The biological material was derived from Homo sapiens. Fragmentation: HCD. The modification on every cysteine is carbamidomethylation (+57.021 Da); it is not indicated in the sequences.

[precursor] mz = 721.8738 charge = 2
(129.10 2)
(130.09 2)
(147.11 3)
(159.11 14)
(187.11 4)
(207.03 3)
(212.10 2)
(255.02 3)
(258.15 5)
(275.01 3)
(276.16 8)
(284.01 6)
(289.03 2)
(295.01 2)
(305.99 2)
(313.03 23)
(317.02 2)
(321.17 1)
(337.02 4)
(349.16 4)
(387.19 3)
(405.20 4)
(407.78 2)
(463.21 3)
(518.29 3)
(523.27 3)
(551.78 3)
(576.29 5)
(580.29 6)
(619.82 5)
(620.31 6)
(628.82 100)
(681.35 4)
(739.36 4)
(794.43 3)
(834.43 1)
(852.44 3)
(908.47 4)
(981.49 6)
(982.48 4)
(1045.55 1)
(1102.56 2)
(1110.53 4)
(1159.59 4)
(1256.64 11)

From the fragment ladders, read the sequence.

The precursor has m/z 721.8738 and charge 2+, which gives a neutral mass of 1441.733 Da.

Beginning at water plus a proton (19.018), read the y ions from the C-terminus:
y1 147.11: +128.09 = K
y2 276.16: +129.05 = E
y3 405.20: +129.04 = E
y4 518.29: +113.09 = L/I
y5 681.35: +163.06 = Y
y6 794.43: +113.08 = L/I
y7 908.47: +114.04 = N
y8 1045.55: +137.08 = H
y9 1102.56: +57.01 = G
y10 1159.59: +57.03 = G
y11 1256.64: +97.05 = P
From the last y ion up to MH+: 186.10 = a gap that fits S + V (order open)

Result: [186.10]PGGHNLYLEEK, incomplete where a mass is shown. I and L are not distinguished.

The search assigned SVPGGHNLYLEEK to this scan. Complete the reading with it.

The gap of 186.10 is SV, calculated 186.100.
Calculated mass 1441.720 Da; observed 1441.733 Da.

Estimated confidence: firm, 99%
Annotated peaks:
m/z 129.10: y1-H2O
m/z 130.09: y1-NH3
m/z 147.11: y1
m/z 159.11: a2
m/z 187.11: b2
m/z 212.10: int(PGG)
m/z 258.15: y2-H2O
m/z 276.16: y2
m/z 349.16: int(PGGH)
m/z 387.19: y3-H2O
m/z 405.20: y3
m/z 463.21: int(PGGHN)
m/z 518.29: y4
m/z 523.27: y8 2+
m/z 551.78: y9 2+
m/z 576.29: int(PGGHNL)
m/z 580.29: y10 2+
m/z 619.82: y11-H2O 2+
m/z 620.31: y11-NH3 2+
m/z 628.82: y11 2+
m/z 681.35: y5
m/z 794.43: y6
m/z 908.47: y7
m/z 1045.55: y8
m/z 1102.56: y9
m/z 1159.59: y10
m/z 1256.64: y11